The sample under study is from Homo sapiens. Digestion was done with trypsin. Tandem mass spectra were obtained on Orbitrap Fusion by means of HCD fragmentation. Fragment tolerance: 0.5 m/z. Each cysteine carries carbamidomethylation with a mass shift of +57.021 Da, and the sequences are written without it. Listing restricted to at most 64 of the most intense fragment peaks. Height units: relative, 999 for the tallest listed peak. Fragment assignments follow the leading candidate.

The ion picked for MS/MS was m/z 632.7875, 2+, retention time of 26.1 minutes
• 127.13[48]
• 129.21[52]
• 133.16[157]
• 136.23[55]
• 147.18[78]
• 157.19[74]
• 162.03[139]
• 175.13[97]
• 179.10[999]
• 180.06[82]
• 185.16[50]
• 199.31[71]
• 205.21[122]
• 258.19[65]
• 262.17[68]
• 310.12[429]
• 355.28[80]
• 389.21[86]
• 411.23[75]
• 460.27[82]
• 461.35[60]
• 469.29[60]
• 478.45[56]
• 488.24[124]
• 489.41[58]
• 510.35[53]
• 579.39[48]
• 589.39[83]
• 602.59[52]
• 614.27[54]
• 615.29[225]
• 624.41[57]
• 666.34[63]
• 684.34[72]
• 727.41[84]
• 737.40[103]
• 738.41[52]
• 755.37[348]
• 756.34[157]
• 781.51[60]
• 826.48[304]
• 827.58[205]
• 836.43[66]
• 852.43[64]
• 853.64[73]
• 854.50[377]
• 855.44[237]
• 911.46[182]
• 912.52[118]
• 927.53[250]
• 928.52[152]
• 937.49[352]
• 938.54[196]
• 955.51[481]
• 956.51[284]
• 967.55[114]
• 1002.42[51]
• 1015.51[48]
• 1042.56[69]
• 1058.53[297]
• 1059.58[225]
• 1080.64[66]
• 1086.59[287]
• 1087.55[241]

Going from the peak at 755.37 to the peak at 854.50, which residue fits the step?
Spacing 99.13 -> valine (V), residue mass 99.07.

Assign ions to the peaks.
179.10 y1, 955.51 b9, 310.12 y2, 854.50 b8, 937.49 b9-H2O, 755.37 b7, 826.48 a8, 1058.53 a10, 1086.59 b10, 956.51 b9 isotope, 927.53 a9, 1087.55 b10 isotope, 855.44 b8 isotope, 756.34 b7 isotope, 162.03 y1-NH3, 488.24 b4, 737.40 b7-H2O, 727.41 a7, 460.27 a4, 411.23 y3, 684.34 b6, 836.43 b8-H2O, 666.34 b6-H2O, 510.35 y4

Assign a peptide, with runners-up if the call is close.
ESDRPVAVTMC (prob. 99%)

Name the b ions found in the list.
b4, b6, b7, b8, b9 and b10.

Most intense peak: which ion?
The ion y1 accounts for m/z 179.10: the last residue (C), charge 1+.